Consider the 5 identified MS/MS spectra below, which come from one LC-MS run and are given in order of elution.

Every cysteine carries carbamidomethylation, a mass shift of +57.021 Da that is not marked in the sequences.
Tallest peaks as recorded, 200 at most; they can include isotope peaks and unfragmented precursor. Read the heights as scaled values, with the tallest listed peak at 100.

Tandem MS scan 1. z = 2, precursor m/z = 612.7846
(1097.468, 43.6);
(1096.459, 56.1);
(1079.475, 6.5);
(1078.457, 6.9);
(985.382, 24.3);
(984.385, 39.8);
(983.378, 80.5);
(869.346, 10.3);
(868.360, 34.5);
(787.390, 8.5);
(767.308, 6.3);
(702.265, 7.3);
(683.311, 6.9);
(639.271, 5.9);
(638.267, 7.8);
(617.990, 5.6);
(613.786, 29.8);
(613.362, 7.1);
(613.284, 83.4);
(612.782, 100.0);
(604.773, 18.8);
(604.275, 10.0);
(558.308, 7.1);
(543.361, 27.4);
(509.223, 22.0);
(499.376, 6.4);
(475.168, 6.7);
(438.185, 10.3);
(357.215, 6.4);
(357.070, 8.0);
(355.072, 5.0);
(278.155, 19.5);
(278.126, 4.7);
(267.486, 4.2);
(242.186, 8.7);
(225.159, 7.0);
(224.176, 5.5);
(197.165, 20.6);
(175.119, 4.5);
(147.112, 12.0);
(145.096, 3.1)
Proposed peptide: KLDTEEACMK
Chance of being right: 0.99
Modifications: only the fixed ones
Backbone bonds with an ion: 9 of 9
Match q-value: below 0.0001
From protein: Uncharacterized protein (Bd0120, Q6MRG5)
Location: 54-63
Organism: Bdellovibrio bacteriovorus
Ions assigned: y1 = 147.112, b2-H2O = 224.176, b2-NH3 = 225.159, b2 = 242.186, y2 = 278.155, b3 = 357.215, y3 = 438.185, internal DTEE = 475.168, y4 = 509.223, prec-NH3²⁺ = 604.275, prec²⁺ = 612.782, prec²⁺ M+1 = 613.284, prec²⁺ M+2 = 613.786, y5 = 638.267, y5 M+1 = 639.271, y6 = 767.308, b7 = 787.390, y7 = 868.360, y8 = 983.378, y8 M+1 = 984.385, y8 M+2 = 985.382, b9 = 1078.457, y9 = 1096.459, y9 M+1 = 1097.468

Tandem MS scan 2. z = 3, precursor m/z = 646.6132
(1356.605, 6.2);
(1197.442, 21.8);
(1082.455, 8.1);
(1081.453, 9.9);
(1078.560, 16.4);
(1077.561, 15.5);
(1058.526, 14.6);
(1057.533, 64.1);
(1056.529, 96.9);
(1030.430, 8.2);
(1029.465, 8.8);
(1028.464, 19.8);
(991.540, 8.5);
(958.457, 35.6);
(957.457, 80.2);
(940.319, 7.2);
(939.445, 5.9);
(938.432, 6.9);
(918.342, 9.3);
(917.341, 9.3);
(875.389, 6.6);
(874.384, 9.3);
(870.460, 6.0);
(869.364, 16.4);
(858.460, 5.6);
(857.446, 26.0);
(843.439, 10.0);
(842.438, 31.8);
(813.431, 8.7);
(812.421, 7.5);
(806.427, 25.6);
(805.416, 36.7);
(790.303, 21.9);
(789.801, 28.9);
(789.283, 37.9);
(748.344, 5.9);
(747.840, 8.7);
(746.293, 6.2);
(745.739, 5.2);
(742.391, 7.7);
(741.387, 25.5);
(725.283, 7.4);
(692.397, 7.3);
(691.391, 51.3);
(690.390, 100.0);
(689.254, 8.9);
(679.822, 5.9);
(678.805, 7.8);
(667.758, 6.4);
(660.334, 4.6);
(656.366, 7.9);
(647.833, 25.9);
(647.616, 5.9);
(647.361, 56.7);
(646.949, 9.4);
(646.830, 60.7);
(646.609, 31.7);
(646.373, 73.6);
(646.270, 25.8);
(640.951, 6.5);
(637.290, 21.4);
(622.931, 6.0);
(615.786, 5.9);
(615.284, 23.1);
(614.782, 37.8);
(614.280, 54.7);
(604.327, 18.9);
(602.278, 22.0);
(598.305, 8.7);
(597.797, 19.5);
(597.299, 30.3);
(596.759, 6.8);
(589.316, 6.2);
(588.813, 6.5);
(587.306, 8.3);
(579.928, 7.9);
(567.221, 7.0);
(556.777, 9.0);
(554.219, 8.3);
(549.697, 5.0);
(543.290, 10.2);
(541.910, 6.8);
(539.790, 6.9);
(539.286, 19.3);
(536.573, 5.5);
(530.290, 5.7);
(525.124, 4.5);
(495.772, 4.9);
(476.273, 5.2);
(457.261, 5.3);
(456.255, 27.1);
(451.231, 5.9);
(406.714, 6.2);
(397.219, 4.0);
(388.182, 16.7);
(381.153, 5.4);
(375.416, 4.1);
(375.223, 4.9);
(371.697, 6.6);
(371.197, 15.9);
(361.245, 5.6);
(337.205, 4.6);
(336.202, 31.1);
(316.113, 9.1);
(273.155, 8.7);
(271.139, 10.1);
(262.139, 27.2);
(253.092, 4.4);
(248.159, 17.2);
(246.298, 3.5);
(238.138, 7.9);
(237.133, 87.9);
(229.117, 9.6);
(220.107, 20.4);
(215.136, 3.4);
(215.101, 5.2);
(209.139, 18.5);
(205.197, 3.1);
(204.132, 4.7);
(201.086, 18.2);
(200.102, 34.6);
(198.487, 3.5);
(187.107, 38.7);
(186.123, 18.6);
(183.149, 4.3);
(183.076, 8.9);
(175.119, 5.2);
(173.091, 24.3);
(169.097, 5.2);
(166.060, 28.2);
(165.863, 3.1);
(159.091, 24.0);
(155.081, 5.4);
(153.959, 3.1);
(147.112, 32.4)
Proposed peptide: AEDEHDEGGWAHQDLTK
Chance of being right: 0.99
Modifications: none
Backbone bonds with an ion: 13 of 16
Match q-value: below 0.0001
From protein: Phosphate regulon protein (B9G79_05510, A0A1Z3N6G7)
Location: 198-214
Organism: Bdellovibrio bacteriovorus
Ions assigned: y1 = 147.112, imm W = 159.091, a2 = 173.091, b2-H2O = 183.076, b2 = 201.086, y2 = 248.159, b3 = 316.113, y3 = 361.245, y6²⁺ = 371.197, y6²⁺ M+1 = 371.697, internal HQD = 381.153, y7²⁺ = 406.714, y4 = 476.273, y10²⁺ = 556.777, y5-NH3 = 587.306, y5 = 604.327, y16³⁺ = 622.931, prec³⁺ = 646.609, prec³⁺ M+1 = 646.949, b12²⁺ = 667.758, y12²⁺ = 678.805, y6 = 741.387, y6 M+1 = 742.391, b14²⁺ = 789.283, y7 = 812.421, y15²⁺ = 869.364, b9 = 940.319, b11 = 1197.442, y12 = 1356.605
Probable co-eluting peptide: VHVDGELSPPSR [z=2] - y1 = 175.119, b2 = 237.133, b3 = 336.202, b4 = 451.231, y4 = 456.255, y5 = 543.290, b6 = 637.290, y6 = 656.366, y8 = 842.438, y9 = 957.457, y10 = 1056.529

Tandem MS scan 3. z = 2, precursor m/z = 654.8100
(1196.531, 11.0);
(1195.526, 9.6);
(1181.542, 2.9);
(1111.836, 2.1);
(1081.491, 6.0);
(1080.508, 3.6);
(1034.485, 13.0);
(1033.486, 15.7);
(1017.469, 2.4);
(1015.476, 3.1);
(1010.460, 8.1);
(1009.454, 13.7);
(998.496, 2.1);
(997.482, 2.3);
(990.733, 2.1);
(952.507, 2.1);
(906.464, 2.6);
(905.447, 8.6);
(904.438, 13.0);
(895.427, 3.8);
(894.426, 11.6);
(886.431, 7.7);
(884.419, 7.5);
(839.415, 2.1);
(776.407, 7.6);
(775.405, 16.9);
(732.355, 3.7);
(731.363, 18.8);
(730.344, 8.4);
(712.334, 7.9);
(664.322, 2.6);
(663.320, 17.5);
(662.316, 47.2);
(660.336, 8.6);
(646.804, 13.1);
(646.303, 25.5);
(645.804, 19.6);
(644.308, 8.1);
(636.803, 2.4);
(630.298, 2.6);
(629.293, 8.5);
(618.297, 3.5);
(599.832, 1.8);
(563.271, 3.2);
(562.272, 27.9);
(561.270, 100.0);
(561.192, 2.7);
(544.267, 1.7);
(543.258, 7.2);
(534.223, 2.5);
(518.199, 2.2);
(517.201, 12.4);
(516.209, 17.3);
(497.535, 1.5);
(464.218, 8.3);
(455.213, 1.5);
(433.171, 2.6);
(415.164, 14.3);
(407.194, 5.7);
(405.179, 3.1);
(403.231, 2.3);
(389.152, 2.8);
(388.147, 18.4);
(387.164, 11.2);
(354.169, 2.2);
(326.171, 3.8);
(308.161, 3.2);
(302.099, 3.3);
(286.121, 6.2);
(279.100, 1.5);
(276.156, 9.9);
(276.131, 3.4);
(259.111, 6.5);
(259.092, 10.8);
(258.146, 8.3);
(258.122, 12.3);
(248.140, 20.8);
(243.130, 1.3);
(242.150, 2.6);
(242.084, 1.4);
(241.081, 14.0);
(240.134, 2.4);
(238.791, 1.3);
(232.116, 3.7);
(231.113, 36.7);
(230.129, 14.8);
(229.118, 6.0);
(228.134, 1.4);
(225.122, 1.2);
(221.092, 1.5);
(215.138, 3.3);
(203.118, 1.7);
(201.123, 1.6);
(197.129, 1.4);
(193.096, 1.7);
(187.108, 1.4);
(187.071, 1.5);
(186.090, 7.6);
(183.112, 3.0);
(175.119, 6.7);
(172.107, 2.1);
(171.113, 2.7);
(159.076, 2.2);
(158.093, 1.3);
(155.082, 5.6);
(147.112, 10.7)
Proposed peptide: QFEEITPGMEK
Chance of being right: 0.99
Modifications: none
Backbone bonds with an ion: 9 of 10
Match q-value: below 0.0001
From protein: Outer membrane protein assembly factor BamE domain-containing protein (B9G79_16945, A0A1Z3NCD8)
Location: 26-36
Organism: Bdellovibrio bacteriovorus
Ions assigned: y1 = 147.112, internal PG = 155.082, internal IT-H2O = 197.129, internal IT = 215.138, internal EE-H2O = 241.081, internal EE-H2O M+1 = 242.084, a2 = 248.140, b2-H2O = 258.122, y2-H2O = 258.146, internal EE = 259.092, b2-NH3 = 259.111, b2 = 276.131, y2 = 276.156, internal PGM = 286.121, b3-H2O = 387.164, b3-NH3 = 388.147, b3-NH3 M+1 = 389.152, b3 = 405.179, y3 = 407.194, internal PGME = 415.164, y4 = 464.218, b4-H2O = 516.209, b4-NH3 = 517.201, b4 = 534.223, y5-H2O = 543.258, y5 = 561.270, y5 M+1 = 562.272, y5 M+2 = 563.271, b5-H2O = 629.293, b5-H2O M+1 = 630.298, y6-H2O = 644.308, prec-H2O²⁺ = 645.804, prec-NH3²⁺ = 646.303, prec-NH3²⁺ M+1 = 646.804, y6 = 662.316, y6 M+1 = 663.320, y6 M+2 = 664.322, b6-H2O = 730.344, y7 = 775.405, y7 M+1 = 776.407, b8-H2O = 884.419, y8-H2O = 886.431, y8 = 904.438, y8 M+1 = 905.447, y9-H2O = 1015.476, b9 = 1033.486, b9 M+1 = 1034.485

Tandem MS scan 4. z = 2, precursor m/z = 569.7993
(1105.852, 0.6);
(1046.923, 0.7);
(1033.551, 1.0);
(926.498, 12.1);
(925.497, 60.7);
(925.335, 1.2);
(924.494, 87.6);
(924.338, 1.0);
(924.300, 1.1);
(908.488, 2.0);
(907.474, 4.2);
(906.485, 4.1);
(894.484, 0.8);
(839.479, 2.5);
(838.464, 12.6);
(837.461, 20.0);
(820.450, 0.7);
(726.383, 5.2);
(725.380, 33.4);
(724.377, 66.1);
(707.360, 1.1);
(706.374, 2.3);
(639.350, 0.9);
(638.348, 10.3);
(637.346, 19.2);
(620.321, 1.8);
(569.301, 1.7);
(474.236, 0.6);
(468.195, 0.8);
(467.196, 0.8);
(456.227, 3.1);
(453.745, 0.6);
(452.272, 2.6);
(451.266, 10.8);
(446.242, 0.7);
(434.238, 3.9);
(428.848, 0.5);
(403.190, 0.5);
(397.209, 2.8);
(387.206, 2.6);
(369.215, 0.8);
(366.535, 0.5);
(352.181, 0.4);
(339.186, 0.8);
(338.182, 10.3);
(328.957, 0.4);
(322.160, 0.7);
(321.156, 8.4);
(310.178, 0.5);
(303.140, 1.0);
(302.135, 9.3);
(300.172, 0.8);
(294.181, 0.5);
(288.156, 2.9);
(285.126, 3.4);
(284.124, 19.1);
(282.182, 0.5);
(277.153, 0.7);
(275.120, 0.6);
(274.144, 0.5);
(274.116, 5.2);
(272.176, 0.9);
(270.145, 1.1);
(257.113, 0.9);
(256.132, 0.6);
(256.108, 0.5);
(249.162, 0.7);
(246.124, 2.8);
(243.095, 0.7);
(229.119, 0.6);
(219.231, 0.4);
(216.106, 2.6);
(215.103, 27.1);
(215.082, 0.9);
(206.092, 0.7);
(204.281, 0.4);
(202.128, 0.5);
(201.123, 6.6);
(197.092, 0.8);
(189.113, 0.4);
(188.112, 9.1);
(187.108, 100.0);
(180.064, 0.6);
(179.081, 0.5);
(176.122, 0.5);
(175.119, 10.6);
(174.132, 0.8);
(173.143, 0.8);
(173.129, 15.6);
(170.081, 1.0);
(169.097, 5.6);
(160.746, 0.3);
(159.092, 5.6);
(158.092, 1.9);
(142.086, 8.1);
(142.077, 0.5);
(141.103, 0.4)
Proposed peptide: DVSLSWLYR
Chance of being right: 0.99
Modifications: none
Backbone bonds with an ion: 7 of 8
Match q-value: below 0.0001
From protein: Outer membrane protein beta-barrel domain-containing protein (Bd3226, Q6MID6)
Location: 139-147
Organism: Bdellovibrio bacteriovorus
Ions assigned: y1-NH3 = 158.092, imm W = 159.092, internal SL-CO = 173.129, internal SL-CO M+1 = 174.132, y1 = 175.119, y1 M+1 = 176.122, a2 = 187.108, a2 M+1 = 188.112, a2 M+2 = 189.113, b2-H2O = 197.092, internal SL = 201.123, internal SL M+1 = 202.128, b2 = 215.103, b2 M+1 = 216.106, internal SW-CO = 246.124, internal LY-CO = 249.162, internal SW-H2O = 256.108, internal SLS-H2O = 270.145, internal WL-CO = 272.176, internal SW = 274.116, internal SW M+1 = 275.120, internal LY = 277.153, b3-H2O = 284.124, b3-H2O M+1 = 285.126, internal SLS = 288.156, internal WL = 300.172, b3 = 302.135, b3 M+1 = 303.140, y2-NH3 = 321.156, y2-NH3 M+1 = 322.160, y2 = 338.182, y2 M+1 = 339.186, internal LSW = 387.206, b4-H2O = 397.209, y3-NH3 = 434.238, y3 = 451.266, y3 M+1 = 452.272, y7-H2O²⁺ = 453.745, internal SLSW = 474.236, y4-NH3 = 620.321, y4 = 637.346, y4 M+1 = 638.348, y4 M+2 = 639.350, y5 = 724.377, y5 M+1 = 725.380, y5 M+2 = 726.383, y6 = 837.461, y6 M+1 = 838.464, y7-H2O = 906.485, y7-NH3 = 907.474, y7 = 924.494, y7 M+1 = 925.497, y7 M+2 = 926.498

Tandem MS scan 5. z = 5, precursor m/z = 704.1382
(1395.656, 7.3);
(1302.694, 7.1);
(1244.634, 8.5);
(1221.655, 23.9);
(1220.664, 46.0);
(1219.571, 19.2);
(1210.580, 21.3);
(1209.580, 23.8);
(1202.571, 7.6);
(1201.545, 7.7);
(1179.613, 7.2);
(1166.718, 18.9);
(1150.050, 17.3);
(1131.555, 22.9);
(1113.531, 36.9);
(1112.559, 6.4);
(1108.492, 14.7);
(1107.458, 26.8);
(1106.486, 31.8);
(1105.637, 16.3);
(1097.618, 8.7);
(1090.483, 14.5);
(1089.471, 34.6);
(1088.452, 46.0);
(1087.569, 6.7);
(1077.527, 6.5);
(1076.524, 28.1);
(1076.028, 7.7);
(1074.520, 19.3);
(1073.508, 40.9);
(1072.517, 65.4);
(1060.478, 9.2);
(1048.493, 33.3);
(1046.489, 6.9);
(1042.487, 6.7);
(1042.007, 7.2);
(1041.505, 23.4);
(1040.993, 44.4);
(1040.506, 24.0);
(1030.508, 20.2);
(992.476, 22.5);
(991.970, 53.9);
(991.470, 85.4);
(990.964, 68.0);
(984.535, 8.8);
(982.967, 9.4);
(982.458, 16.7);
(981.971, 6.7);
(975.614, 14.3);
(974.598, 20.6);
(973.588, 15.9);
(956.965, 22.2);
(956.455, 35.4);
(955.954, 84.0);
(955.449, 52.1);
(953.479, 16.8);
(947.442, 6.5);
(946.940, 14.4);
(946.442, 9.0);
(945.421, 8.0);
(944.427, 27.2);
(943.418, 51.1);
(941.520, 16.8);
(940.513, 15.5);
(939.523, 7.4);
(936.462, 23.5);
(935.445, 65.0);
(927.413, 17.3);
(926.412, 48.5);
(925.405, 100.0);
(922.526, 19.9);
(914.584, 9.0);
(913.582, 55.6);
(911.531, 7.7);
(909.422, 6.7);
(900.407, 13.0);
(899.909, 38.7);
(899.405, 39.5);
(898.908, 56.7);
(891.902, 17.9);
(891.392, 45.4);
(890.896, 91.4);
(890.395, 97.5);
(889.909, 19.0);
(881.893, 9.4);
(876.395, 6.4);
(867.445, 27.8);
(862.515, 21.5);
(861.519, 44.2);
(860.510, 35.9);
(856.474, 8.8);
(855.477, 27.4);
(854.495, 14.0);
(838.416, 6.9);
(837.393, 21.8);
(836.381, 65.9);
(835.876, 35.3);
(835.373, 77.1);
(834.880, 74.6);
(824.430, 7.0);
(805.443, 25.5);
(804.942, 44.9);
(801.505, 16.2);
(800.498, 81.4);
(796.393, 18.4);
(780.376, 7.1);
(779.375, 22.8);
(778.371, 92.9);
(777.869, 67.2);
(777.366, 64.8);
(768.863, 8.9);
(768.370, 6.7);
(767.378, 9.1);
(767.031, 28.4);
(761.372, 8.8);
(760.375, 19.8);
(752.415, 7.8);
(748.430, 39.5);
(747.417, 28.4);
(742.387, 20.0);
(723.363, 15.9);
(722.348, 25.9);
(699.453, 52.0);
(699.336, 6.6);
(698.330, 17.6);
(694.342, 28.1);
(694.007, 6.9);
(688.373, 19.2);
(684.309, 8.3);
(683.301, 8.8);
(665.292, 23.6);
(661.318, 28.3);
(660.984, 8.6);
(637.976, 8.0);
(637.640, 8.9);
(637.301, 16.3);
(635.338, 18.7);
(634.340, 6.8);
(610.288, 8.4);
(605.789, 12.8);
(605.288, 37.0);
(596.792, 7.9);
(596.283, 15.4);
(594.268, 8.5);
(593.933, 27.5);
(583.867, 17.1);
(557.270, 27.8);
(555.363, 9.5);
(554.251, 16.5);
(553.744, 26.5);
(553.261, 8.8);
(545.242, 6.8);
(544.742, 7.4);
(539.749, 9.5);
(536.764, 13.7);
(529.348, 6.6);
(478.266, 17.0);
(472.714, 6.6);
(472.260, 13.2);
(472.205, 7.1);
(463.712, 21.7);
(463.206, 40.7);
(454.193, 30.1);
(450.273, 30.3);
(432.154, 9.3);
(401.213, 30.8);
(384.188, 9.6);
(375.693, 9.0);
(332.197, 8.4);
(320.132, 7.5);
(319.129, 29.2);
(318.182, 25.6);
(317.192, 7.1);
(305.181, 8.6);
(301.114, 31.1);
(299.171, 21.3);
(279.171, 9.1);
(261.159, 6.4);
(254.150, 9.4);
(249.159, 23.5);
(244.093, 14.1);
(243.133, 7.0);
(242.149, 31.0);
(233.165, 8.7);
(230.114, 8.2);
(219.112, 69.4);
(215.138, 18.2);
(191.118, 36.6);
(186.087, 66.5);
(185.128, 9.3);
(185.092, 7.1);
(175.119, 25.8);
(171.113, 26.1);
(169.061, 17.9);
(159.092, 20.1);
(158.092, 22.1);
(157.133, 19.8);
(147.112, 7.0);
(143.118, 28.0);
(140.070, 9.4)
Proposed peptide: ETLDHSIM[Oxidation]YIFAVALQDGTWHHVNSYAPER
Chance of being right: 0.99
Modifications: oxidation on M8
Backbone bonds with an ion: 20 of 29
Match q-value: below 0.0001
Ions assigned: internal AV-CO = 143.118, internal AL-CO = 157.133, y1-NH3 = 158.092, imm W = 159.092, internal AV = 171.113, y1 = 175.119, internal AL = 185.128, internal FA-CO = 191.118, internal TL = 215.138, internal FA = 219.112, internal IF-CO = 233.165, internal LQ = 242.149, internal QD = 244.093, internal IF = 261.159, internal QDG = 301.114, internal FAV = 318.182, internal IFA = 332.197, y3-NH3 = 384.188, y3 = 401.213, b8-H2O²⁺ = 463.206, b8²⁺ = 472.205, y4 = 472.260, y9²⁺ = 536.764, b9-H2O²⁺ = 544.742, b9-H2O²⁺ M+1 = 545.242, b9²⁺ = 553.744, y10-H2O²⁺ = 596.283, y10²⁺ = 605.288, y10²⁺ M+1 = 605.789, b10²⁺ = 610.288, y16³⁺ = 637.301, y16³⁺ M+1 = 637.640, y16³⁺ M+2 = 637.976, y17³⁺ = 660.984, b6-H2O = 665.292, b6 = 683.301, y18³⁺ = 694.007, y11²⁺ = 698.330, y6 = 722.348, y13-H2O²⁺ = 768.370, b13²⁺ = 768.863, y13²⁺ = 777.366, y13²⁺ M+1 = 777.869, b7-H2O = 778.371, b7-H2O M+1 = 779.375, b7-H2O M+2 = 780.376, b7 = 796.393, y14²⁺ = 834.880, y15-H2O²⁺ = 889.909, y15-NH3²⁺ = 890.395, y15-NH3²⁺ M+1 = 890.896, y15-NH3²⁺ M+2 = 891.392, y15²⁺ = 898.908, y15²⁺ M+1 = 899.405, y15²⁺ M+2 = 899.909, y15²⁺ M+3 = 900.407, b8-H2O = 925.405, b8-H2O M+1 = 926.412, b8-H2O M+2 = 927.413, y8 = 935.445, b8 = 943.418, b8 M+1 = 944.427, y16-H2O²⁺ = 946.442, y16-NH3²⁺ = 946.940, y16-NH3²⁺ M+1 = 947.442, y16²⁺ = 955.449, y16²⁺ M+1 = 955.954, y16²⁺ M+2 = 956.455, y17-H2O²⁺ = 981.971, b17²⁺ = 982.458, b17²⁺ M+1 = 982.967, y17²⁺ = 990.964, y17²⁺ M+1 = 991.470, y17²⁺ M+2 = 991.970, y17²⁺ M+3 = 992.476, y18²⁺ = 1040.506, b9-CH4SO = 1042.487, y9 = 1072.517, y19²⁺ = 1076.028, b9-H2O = 1088.452, b9 = 1106.486, b10-H2O = 1201.545, y10 = 1209.580, y10 M+1 = 1210.580, b10 = 1219.571, y11 = 1395.656

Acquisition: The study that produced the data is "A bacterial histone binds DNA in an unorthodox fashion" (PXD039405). Sample conditions: organism: Bdellovibrio bacteriovorus; material: cells; extract: whole cell extract; method: Q Exactive, HCD, 120 min gradient. Protein cleavage by trypsin. Fragmented by HCD.